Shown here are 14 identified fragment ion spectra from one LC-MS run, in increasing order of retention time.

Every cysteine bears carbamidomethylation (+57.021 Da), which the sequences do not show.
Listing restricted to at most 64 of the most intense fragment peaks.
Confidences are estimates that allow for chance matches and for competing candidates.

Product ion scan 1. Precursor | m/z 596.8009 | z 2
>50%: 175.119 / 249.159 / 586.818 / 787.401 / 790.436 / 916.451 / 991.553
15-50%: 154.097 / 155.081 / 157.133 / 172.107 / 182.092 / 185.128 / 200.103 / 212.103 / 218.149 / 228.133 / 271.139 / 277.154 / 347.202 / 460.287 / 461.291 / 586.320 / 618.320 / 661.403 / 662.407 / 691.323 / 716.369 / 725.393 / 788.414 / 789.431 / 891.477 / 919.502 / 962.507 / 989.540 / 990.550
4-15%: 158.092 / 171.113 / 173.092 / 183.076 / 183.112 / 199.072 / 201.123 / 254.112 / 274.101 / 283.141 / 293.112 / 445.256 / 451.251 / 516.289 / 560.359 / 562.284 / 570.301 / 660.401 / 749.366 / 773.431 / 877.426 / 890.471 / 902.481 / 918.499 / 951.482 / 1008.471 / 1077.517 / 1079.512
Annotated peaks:
a2: 249.159
y1: 175.119
y8: 916.451
y7: 787.401
b2: 277.154
y6: 716.369
y1-NH3: 158.092
y9: 1079.512
y5-NH3: 570.301
Hits: {"LYEAENGQIR": 0.99}
Precursor neutral mass: 1191.587 Da

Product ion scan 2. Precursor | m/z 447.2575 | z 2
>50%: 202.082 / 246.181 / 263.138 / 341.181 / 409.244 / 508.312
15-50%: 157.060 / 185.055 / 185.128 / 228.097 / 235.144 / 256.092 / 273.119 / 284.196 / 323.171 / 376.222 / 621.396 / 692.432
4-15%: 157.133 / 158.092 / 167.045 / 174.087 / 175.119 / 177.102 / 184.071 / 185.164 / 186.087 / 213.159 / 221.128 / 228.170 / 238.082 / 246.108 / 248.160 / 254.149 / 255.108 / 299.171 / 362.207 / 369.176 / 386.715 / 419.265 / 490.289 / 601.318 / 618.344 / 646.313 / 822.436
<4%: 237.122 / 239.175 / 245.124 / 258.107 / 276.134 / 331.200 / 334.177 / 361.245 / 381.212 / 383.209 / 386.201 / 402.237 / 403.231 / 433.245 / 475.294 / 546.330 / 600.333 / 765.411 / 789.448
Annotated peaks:
b2: 202.082
y4: 508.312
y2: 246.181
internal-VY: 263.138
y3: 409.244
b3: 273.119
y6: 692.432
internal-VY-CO: 235.144
internal-AIV: 284.196
b2-NH3: 185.055
y5: 621.396
internal-AI: 185.128
b3-NH3: 256.092
internal-IVY: 376.222
internal-AI-CO: 157.133
a2: 174.087
internal-IV: 213.159
internal-VYV: 362.207
y2-H2O: 228.170
b4-NH3: 369.176
internal-NA: 186.087
internal-NA-CO: 158.092
internal-IV-CO: 185.164
b3-H2O: 255.108
b2-H2O: 184.071
internal-NAI: 299.171
y7-NH3: 789.448
b4: 386.201
a3: 245.124
internal-IVYV: 475.294
Hits: {"SNAIVYVK": 0.99}
Precursor neutral mass: 892.500 Da
Probably co-isolated: AGFQEITK (2+), giving y2 248.160, b3 276.134, y3 361.245, y4 490.289, y5 618.344, y6 765.411, y7 822.436

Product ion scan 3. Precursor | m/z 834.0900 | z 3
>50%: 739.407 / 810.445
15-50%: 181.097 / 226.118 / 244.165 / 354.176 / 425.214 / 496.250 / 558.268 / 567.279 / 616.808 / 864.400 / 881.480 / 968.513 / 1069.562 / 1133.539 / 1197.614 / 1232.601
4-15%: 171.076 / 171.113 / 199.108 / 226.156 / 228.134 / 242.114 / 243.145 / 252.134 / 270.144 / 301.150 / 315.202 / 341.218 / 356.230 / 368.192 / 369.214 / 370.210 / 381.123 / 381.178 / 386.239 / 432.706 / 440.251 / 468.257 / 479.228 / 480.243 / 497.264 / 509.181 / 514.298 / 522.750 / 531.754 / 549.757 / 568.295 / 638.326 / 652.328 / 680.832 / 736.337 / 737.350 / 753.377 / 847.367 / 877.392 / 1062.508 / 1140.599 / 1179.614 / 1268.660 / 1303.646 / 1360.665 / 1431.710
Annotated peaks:
y7: 739.407
y8: 810.445
b7: 864.400
y2: 244.165
y9: 881.480
b10(2+): 567.279
internal-PQQ: 354.176
internal-PQQAA: 496.250
y10: 968.513
b10-H2O(2+): 558.268
y11: 1069.562
b10: 1133.539
y13: 1197.614
internal-QP: 226.118
internal-APQQ: 425.214
b11: 1232.601
internal-PT-H2O: 181.097
b11(2+): 616.808
y3: 315.202
b6: 736.337
b12: 1303.646
y14: 1268.660
b9-H2O(2+): 522.750
internal-PTA-H2O: 252.134
y4-NH3: 369.214
b13(2+): 680.832
internal-PTA: 270.144
internal-CGY: 381.123
internal-CGYQ: 509.181
y7(2+): 370.210
b7-NH3: 847.367
b3: 356.230
y13-H2O: 1179.614
y5: 514.298
y4: 386.239
internal-PTAVA: 440.251
b7(2+): 432.706
y12: 1140.599
b12(2+): 652.328
internal-AV: 171.113
internal-QV: 228.134
b9: 1062.508
b13: 1360.665
b9(2+): 531.754
internal-AAPQ: 368.192
internal-PT: 199.108
internal-AGAT: 301.150
y2-H2O: 226.156
b14: 1431.710
Hits: {"KQVCGYQPTAVAGATSAAPQQAAPK": 0.99}
Precursor neutral mass: 2499.248 Da

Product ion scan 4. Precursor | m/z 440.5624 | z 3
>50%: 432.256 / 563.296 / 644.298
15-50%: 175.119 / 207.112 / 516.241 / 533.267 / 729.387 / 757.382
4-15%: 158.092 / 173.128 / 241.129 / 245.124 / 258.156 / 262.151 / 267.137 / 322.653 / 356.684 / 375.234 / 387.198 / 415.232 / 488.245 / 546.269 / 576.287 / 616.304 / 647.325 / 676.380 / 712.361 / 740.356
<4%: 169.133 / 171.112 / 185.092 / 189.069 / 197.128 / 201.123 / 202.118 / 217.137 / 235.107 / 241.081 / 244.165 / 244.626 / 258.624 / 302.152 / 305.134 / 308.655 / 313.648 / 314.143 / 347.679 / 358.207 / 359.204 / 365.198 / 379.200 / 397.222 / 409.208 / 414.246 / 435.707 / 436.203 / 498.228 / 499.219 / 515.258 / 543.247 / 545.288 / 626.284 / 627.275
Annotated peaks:
y4: 432.256
b5: 644.298
y5: 563.296
b4: 516.241
a6: 729.387
b6: 757.382
y1: 175.119
y2-NH3: 245.124
y6: 676.380
y2: 262.151
a5: 616.304
y3: 375.234
b2-NH3: 241.129
a4: 488.245
y1-NH3: 158.092
internal-LS-CO: 173.128
b5(2+): 322.653
b2: 258.156
y4-NH3: 415.232
b6-NH3: 740.356
b3: 387.198
y5-NH3: 546.269
b7-NH3(2+): 436.203
internal-GL: 171.112
y4-H2O: 414.246
internal-LMG: 302.152
b5-H2O(2+): 313.648
b4-H2O: 498.228
b5-NH3: 627.275
b4(2+): 258.624
internal-MG: 189.069
a3: 359.204
y5-H2O: 545.288
y3-NH3: 358.207
internal-REEQ: 543.247
b4-NH3: 499.219
b5-NH3(2+): 314.143
internal-LS: 201.123
b7-H2O(2+): 435.707
b5-H2O: 626.284
Hits: {"TREEQLMGLSR": 0.99}
Precursor neutral mass: 1318.665 Da

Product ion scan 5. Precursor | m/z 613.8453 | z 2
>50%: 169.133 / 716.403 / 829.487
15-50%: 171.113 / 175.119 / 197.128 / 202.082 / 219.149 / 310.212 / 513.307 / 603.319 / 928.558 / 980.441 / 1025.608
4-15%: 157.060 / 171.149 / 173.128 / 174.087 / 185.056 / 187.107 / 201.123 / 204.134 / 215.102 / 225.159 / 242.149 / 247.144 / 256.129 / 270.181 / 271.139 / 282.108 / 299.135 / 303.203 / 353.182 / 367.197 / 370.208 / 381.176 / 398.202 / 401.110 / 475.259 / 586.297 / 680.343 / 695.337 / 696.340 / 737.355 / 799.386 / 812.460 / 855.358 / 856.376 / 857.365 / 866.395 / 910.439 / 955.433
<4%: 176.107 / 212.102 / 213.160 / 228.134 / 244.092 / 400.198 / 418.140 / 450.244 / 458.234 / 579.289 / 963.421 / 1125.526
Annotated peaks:
y7: 829.487
y6: 716.403
internal-PV-CO: 169.133
internal-PV: 197.128
y9: 1025.608
b2: 202.082
y5: 603.319
y8: 928.558
y9(2+): 513.307
internal-PVI: 310.212
y1: 175.119
y4: 475.259
b3: 299.135
b4: 398.202
a4: 370.208
b4-NH3: 381.176
b2-NH3: 185.056
b3-NH3: 282.108
internal-SV: 187.107
y5-NH3: 586.297
y7-NH3: 812.460
a2: 174.087
internal-LQ: 242.149
a3: 271.139
internal-NP: 212.102
y4-NH3: 458.234
internal-VI: 213.160
Hits: {"SNPVILQNSVR": 0.99}
Precursor neutral mass: 1225.676 Da
Probably co-isolated: VFNEGTEFQR (2+), giving b2 247.144, y3 450.244, y4 579.289, y6 737.355, y7 866.395, y8 980.441

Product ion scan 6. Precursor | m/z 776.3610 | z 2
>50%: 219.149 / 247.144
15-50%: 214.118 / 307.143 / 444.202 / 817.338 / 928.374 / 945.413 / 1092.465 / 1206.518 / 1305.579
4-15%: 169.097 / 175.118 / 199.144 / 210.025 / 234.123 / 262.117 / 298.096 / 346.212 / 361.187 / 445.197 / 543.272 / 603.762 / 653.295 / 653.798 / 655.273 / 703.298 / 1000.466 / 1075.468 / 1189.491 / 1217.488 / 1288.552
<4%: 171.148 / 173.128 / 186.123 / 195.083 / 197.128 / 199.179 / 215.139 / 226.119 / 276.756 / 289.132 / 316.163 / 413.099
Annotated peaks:
a2: 219.149
b2: 247.144
y3: 444.202
y2: 307.143
y9: 1206.518
y6: 817.338
y10: 1305.579
y8: 1092.465
y7: 945.413
internal-VN: 214.118
y7-NH3: 928.374
internal-VNF: 361.187
y9-NH3: 1189.491
y5: 703.298
y9(2+): 603.762
y4: 543.272
internal-HC: 298.096
y10-NH3: 1288.552
y10(2+) iso1: 653.798
internal-NF-CO: 234.123
b3: 346.212
internal-NF: 262.117
internal-VV: 199.144
y10(2+): 653.295
internal-VV-CO: 171.148
y2-H2O: 289.132
internal-VN-CO: 186.123
Hits: {"FVVNFQNCVHCK": 0.99}
Precursor neutral mass: 1550.707 Da

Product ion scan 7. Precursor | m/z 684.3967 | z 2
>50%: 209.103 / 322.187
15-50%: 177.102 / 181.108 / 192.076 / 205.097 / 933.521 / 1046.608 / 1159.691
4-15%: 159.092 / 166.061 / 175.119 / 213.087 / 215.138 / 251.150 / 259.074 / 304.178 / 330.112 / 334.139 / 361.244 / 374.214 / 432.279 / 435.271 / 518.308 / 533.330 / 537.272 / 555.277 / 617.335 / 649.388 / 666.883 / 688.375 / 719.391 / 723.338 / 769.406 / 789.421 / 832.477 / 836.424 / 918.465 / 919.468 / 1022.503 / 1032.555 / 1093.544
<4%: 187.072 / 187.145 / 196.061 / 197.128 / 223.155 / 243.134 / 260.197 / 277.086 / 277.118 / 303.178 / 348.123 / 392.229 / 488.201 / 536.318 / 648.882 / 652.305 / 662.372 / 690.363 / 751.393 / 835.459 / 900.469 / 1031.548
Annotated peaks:
b2: 209.103
b3: 322.187
y10: 1046.608
y9: 933.521
y11: 1159.691
a2: 181.108
y7: 719.391
y8: 832.477
y5: 533.330
internal-HL: 251.150
b5-H2O: 518.308
b3-H2O: 304.178
b4: 435.271
y3: 361.244
y4: 432.279
internal-LT: 215.138
y12(2+) iso1: 649.388
internal-HL-CO: 223.155
internal-GE: 187.072
y2: 260.197
internal-LT-H2O: 197.128
y12(2+): 648.882
b5: 536.318
internal-LT-CO: 187.145
b8: 835.459
y6: 662.372
Hits: {"AHLLTIGETATIK": 0.99}
Precursor neutral mass: 1366.779 Da
Probably co-isolated: EM[Oxidation]AWIADQYAR (2+), giving y1 175.119, b2 277.086, b3 348.123, y5 652.305, y6 723.338, y7 836.424, y8 1022.503, y9 1093.544

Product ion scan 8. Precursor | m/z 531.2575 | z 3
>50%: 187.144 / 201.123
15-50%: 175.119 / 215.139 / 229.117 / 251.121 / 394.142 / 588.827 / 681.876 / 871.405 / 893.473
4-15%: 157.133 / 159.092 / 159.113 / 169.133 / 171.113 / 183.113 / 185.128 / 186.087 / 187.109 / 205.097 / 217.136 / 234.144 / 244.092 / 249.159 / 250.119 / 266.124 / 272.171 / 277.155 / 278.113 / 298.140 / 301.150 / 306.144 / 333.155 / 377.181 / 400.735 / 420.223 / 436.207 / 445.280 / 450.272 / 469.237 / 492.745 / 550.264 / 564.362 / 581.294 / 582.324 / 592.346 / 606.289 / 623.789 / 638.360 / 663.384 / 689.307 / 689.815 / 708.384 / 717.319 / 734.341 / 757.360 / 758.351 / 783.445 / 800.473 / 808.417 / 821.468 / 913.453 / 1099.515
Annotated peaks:
a2: 187.144
b2: 215.139
y7: 871.405
internal-MFD: 394.142
y2: 234.144
y5: 606.289
y7(2+): 436.207
immonium W: 159.092
y6-NH3: 717.319
y3: 420.223
y6: 734.341
y10(2+): 623.789
y11(2+) iso1: 689.815
y11(2+): 689.307
y9: 1099.515
y8(2+): 492.745
y9(2+): 550.264
Hits: {"TLMFDIHQGEWSK": 0.99}
Precursor neutral mass: 1590.751 Da

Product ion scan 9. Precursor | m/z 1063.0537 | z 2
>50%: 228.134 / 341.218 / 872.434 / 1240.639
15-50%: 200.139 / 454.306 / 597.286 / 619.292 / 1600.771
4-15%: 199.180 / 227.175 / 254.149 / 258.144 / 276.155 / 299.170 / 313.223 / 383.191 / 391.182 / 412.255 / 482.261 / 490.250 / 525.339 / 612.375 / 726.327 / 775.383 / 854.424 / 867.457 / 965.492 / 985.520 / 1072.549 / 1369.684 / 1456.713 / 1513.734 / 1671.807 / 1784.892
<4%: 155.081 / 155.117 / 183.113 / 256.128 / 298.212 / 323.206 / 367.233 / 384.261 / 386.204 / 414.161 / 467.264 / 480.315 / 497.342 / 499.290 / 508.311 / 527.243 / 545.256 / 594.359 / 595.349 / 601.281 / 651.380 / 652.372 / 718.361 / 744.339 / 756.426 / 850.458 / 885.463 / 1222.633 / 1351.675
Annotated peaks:
y8: 872.434
b3: 341.218
b2: 228.134
y12: 1240.639
a2: 200.139
b4: 454.306
y5: 619.292
internal-PGVEVD: 597.286
y16: 1600.771
y17: 1671.807
y15: 1513.734
b5: 525.339
internal-PGVE: 383.191
y4: 490.250
y3: 391.182
y9: 985.520
internal-PGVEV: 482.261
y10: 1072.549
y8-H2O: 854.424
y2: 276.155
internal-II: 227.175
y14: 1456.713
internal-PGV: 254.149
y2-H2O: 258.144
y18: 1784.892
b10-NH3: 965.492
b9-H2O: 867.457
a3: 313.223
b6: 612.375
internal-II-CO: 199.180
y13: 1369.684
y7: 775.383
internal-IIA: 298.212
y12-H2O: 1222.633
b5-NH3: 508.311
internal-LPGV: 367.233
b7-H2O: 651.380
y13-H2O: 1351.675
b3-H2O: 323.206
y5-H2O: 601.281
a5: 497.342
b6-NH3: 595.349
y6: 718.361
b8: 756.426
b7-NH3: 652.372
b6-H2O: 594.359
internal-PAS: 256.128
b9: 885.463
internal-PG: 155.081
Hits: {"NIIIASGSEPASLPGVEVDEK": 0.99}
Precursor neutral mass: 2124.093 Da

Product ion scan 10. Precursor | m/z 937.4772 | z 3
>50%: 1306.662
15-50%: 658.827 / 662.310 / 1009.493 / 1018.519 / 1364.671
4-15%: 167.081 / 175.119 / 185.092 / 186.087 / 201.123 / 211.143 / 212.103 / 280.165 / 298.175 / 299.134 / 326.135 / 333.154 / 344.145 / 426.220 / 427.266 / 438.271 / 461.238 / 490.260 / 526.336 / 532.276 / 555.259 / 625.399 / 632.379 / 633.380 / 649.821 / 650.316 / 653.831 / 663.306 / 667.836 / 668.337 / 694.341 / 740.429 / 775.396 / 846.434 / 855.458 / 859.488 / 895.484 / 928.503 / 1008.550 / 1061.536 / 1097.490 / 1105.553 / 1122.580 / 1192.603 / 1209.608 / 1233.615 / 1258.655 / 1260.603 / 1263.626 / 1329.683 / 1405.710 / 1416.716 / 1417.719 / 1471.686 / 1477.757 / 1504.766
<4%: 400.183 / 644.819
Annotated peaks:
y12: 1306.662
b12-H2O(2+): 658.827
y9: 1009.493
y6: 662.310
b9: 1018.519
y8: 846.434
y1: 175.119
b13: 1405.710
b14: 1504.766
y7: 775.396
y4: 490.260
b8: 855.458
b6: 625.399
b10: 1105.553
b12(2+) iso1: 668.337
internal-GQ: 186.087
y12(2+): 653.831
internal-SI: 201.123
internal-PSI-H2O: 280.165
y11: 1209.608
b5: 526.336
internal-PS: 185.092
internal-PSI: 298.175
b12(2+): 667.836
internal-PSIYA: 532.276
b4: 427.266
b13-H2O(2+): 694.341
internal-PS-H2O: 167.081
y10: 1122.580
b7: 740.429
b11: 1233.615
internal-PSIY: 461.238
Hits: {"KGQIVVDDYSQTAVPSIYAIGDVTDR": 0.99}
Precursor neutral mass: 2809.410 Da

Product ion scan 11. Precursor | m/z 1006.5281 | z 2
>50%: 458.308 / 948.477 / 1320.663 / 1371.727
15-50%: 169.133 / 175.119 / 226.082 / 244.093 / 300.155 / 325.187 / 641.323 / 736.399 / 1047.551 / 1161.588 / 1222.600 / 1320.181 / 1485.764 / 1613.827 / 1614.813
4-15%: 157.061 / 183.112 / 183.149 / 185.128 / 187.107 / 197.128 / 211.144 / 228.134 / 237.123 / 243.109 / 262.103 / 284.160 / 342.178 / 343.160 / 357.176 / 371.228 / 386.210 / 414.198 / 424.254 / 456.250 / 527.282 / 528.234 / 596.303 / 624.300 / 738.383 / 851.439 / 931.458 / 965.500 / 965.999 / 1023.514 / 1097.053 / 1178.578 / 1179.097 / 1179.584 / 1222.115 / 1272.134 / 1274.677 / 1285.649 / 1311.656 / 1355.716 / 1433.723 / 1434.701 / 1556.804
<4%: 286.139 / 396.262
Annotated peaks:
y8: 948.477
y12: 1371.727
y4: 458.308
b3: 300.155
y10: 1161.588
y6: 736.399
y9: 1047.551
internal-NPI: 325.187
y13: 1485.764
internal-VP-CO: 169.133
b7: 641.323
y1: 175.119
y15: 1613.827
internal-PI-CO: 183.149
internal-ADVG: 343.160
b7-NH3: 624.300
internal-VP: 197.128
internal-GAN: 243.109
b2: 185.128
internal-IN: 228.134
y11: 1274.677
internal-PINV: 424.254
b6: 527.282
y14: 1556.804
internal-VGAN: 342.178
internal-PI: 211.144
b8: 738.383
b10: 965.500
y8-NH3: 931.458
b5: 456.250
internal-ADV: 286.139
Hits: {"IADVGANPINVPDYDGLLR": 0.99}
Precursor neutral mass: 2011.042 Da

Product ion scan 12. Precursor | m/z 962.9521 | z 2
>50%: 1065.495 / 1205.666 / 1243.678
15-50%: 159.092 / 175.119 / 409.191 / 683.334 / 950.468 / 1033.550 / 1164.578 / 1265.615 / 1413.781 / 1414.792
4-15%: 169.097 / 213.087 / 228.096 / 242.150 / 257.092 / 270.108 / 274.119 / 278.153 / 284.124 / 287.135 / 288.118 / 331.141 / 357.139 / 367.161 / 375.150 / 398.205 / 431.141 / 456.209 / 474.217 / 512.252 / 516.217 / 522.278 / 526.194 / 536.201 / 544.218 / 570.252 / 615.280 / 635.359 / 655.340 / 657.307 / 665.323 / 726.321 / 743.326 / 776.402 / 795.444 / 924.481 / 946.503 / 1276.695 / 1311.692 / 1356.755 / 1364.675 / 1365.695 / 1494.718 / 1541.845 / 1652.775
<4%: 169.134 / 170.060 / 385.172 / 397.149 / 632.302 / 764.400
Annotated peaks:
y9: 1065.495
y11: 1265.615
immonium W: 159.092
y10: 1164.578
y3: 409.191
y8: 950.468
y12: 1364.675
y4: 522.278
y2: 278.153
internal-GTE-H2O: 270.108
y5: 635.359
internal-SGTE: 375.150
b2: 274.119
b3: 331.141
internal-DGEE: 431.141
internal-GTE: 288.118
b7-H2O: 743.326
y6: 764.400
Hits: {"WSGTEVTVDGEELLMMK": 0.99}
Precursor neutral mass: 1923.890 Da

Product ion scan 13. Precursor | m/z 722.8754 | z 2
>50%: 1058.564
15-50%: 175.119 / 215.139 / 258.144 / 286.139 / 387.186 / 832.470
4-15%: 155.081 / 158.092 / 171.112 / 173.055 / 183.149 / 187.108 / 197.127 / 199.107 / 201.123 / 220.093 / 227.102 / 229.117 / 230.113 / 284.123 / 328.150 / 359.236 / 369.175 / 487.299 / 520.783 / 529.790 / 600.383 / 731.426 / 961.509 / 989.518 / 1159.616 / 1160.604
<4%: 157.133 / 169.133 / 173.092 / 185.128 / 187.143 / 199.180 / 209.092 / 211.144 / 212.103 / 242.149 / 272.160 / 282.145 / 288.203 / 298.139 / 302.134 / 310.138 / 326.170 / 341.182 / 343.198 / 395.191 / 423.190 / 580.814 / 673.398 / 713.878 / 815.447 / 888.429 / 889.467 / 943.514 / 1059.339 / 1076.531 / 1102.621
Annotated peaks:
y9: 1058.564
b3: 286.139
y7: 832.470
y1: 175.119
b4: 387.186
a3: 258.144
internal-LT: 215.139
y9(2+): 529.790
y8: 961.509
internal-PE: 227.102
y10: 1159.616
y4: 487.299
b4-H2O: 369.175
internal-TP: 199.107
y6: 731.426
internal-TPE: 328.150
y5: 600.383
y9-H2O(2+): 520.783
internal-GL: 171.112
b2: 173.055
y1-NH3: 158.092
internal-LT-H2O: 197.127
y3: 359.236
internal-GLT: 272.160
precursor-H2O(2+): 713.878
y2: 288.203
internal-TPE-H2O: 310.138
y8-H2O: 943.514
internal-LT-CO: 187.143
internal-AI-CO: 157.133
y7-NH3: 815.447
internal-IQ: 242.149
internal-AI: 185.128
internal-PE-H2O: 209.092
Hits: {"DGLTPETMIQAIR": 0.99}
Precursor neutral mass: 1443.736 Da

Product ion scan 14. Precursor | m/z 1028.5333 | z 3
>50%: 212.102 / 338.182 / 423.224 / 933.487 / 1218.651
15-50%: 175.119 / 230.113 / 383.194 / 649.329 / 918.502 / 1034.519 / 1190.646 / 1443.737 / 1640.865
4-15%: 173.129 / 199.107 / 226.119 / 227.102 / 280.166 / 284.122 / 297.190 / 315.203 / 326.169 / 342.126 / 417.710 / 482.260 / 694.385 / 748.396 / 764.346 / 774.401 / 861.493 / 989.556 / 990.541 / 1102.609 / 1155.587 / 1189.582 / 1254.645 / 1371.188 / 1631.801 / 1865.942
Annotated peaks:
b12: 1218.651
y2: 338.182
internal-PPLD: 423.224
y17(2+): 933.487
y5: 649.329
y13: 1443.737
y8: 918.502
b10: 1034.519
a12: 1190.646
b16: 1640.865
y1: 175.119
y6: 748.396
y10: 1102.609
internal-PLD: 326.169
y9: 989.556
internal-PAD: 284.122
y17: 1865.942
internal-PE: 227.102
internal-DPE: 342.126
y7: 861.493
internal-PE-CO: 199.107
b3-H2O: 280.166
a2: 173.129
Hits: {"SLPERPAPADIAPPLDPEDLAGLVPVDYR": 0.90}
Precursor neutral mass: 3082.578 Da

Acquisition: Species listed for the study: Alteromonas macleodii and Ruegeria pomeroyi DSS-3. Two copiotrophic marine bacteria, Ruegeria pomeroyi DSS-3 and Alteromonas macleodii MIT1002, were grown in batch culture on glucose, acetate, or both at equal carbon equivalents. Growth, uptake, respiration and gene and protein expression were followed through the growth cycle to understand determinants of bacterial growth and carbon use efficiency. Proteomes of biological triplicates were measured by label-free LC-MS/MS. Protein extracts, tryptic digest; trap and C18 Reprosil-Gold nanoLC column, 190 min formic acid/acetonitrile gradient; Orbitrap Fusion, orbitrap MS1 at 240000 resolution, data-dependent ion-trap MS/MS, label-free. Recorded for this sample: strain: DSS-3; material: cells; medium: acetate. Enzyme used for proteolysis: trypsin. Mass spectrometer used: Orbitrap Fusion.